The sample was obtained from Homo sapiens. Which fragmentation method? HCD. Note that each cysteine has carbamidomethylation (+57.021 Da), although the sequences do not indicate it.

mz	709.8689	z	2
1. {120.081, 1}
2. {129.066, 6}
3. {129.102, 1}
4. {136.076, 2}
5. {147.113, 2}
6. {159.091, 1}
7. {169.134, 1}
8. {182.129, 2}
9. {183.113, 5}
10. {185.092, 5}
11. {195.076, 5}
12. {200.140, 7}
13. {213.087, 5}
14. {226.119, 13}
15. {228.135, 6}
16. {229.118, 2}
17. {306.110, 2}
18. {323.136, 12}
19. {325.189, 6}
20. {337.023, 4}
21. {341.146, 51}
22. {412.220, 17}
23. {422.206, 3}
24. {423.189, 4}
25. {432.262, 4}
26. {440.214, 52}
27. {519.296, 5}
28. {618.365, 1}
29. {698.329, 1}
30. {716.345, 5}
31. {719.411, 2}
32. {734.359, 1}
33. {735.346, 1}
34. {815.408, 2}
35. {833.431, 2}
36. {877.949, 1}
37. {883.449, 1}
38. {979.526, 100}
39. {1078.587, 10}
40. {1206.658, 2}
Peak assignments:
147.11,y1+
432.26,y3+
519.30,y4+
618.37,y5+
719.41,y6+
979.53,y8+
1078.59,y9+
1206.66,y10+
213.09,b2+
341.15,b3+
440.21,b4+
129.10,y1-H2O+
195.08,b2-H2O+
323.14,b3-H2O+
422.21,b4-H2O+
423.19,b4-NH3+
185.09,a2+
412.22,a4+
200.14,int. QV-CO
226.12,int. PQ
228.14,int. QV
325.19,int. PQV
136.08,immonium Y
159.09,immonium W
Top hit: DPQVPYTVSWVK - confident, 99%
PTMs: none
Formula: C67H99N15O19
Calculated mass: 1417.7242 Da
Mass error: -0.6 ppm
Share of listed intensity explained: 90%
Bond coverage: 8 of 11
Protein: CD83 antigen (CD83, Q01151)
Protein's organism: Homo sapiens
Precursor neutral mass: 1417.723 Da